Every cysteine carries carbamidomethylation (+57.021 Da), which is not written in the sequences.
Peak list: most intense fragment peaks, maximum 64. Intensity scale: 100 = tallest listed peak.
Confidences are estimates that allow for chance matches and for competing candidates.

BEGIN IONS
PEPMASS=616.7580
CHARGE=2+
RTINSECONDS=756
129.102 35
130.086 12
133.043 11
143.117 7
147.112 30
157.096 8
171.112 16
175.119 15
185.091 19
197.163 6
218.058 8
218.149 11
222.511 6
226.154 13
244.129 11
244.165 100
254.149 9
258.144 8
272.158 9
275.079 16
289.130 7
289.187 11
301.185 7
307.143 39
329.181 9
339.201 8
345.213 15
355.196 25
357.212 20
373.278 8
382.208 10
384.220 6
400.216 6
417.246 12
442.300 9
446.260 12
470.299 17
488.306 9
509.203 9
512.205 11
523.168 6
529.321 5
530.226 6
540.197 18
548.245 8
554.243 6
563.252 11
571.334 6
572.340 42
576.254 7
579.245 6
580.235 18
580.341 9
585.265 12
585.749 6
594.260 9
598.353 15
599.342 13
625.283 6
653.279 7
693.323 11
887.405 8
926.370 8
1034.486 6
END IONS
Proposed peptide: CGGAGHIASDCK
ID confidence: high
Runners-up: nothing close
Modifications: only the fixed ones
Formula: C47H77N17O18S2
Mass error: -4.8 ppm
Bonds covered: 8 of 11
Protein match: Splicing factor 1 (Sf1, Q64213)
Protein's organism: Mus musculus
Order taken from the database: C1-G2, G5-H6, S9-D10
Peak annotations:
147.112  y1
307.143  y2
509.203  y4
580.235  y5
693.323  y6
887.405  y8
218.058  b2
275.079  b3
540.197  b6
653.279  b7
926.370  b10
129.102  y1-H2O
130.086  y1-NH3
289.130  y2-H2O
133.043  a1
512.205  a6
625.283  a7
254.149  int IAS-H2O
272.158  int IAS

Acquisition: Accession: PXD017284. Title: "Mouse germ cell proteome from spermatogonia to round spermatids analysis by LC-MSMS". The sample originates from Mus musculus. Sample conditions: material: male germ cells; fraction: fraction 1. Enzyme: trypsin. Precursors were fragmented using HCD; instrument: Q Exactive HF.